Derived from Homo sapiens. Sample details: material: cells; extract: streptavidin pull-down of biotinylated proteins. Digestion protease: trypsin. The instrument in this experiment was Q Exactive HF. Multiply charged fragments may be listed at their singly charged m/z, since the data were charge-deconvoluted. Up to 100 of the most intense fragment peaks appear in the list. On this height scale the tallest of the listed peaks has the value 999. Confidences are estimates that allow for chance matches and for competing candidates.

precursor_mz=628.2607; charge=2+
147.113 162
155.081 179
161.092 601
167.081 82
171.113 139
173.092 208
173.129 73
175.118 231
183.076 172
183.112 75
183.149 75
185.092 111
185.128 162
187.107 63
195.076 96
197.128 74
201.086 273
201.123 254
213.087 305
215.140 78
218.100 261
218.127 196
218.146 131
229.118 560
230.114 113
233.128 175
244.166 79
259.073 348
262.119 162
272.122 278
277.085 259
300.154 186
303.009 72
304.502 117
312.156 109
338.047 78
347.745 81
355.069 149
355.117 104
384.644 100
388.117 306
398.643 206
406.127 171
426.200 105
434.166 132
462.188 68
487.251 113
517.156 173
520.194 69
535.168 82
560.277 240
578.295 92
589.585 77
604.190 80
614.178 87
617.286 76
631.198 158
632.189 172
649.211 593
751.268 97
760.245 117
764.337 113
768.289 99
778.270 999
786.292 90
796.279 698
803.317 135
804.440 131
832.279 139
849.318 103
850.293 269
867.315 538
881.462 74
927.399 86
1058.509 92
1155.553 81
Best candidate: EM[Oxidation]EENFAVEAA
Assignment confidence: very strong
Modifications: oxidation on M2 | Mass error: -0.5 ppm | Intensity explained: 59% | Cleavages seen: 7 of 10 | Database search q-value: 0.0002 | From protein: Vimentin (VIM, P08670) | Position in protein: 346-356 | Organism: Homo sapiens | Cleavage: one end was not made by the enzyme
Peaks accounted for:
161.092  y2
171.113  internal AV
173.092  internal EA-CO
183.076  internal EA-H2O
201.086  internal EA
201.123  internal VE-CO
213.087  b2-CH4SO
229.118  internal VE
259.073  b2-H2O
262.119  internal NF
272.122  y3-H2O
277.085  b2
300.154  internal AVE
388.117  b3-H2O
406.127  b3
517.156  b4-H2O
535.168  b4
631.198  b5-H2O
632.189  b5-NH3
649.211  b5
768.289  a6
778.270  b6-H2O
796.279  b6
803.317  b7-CH4SO
850.293  b7-NH3
867.315  b7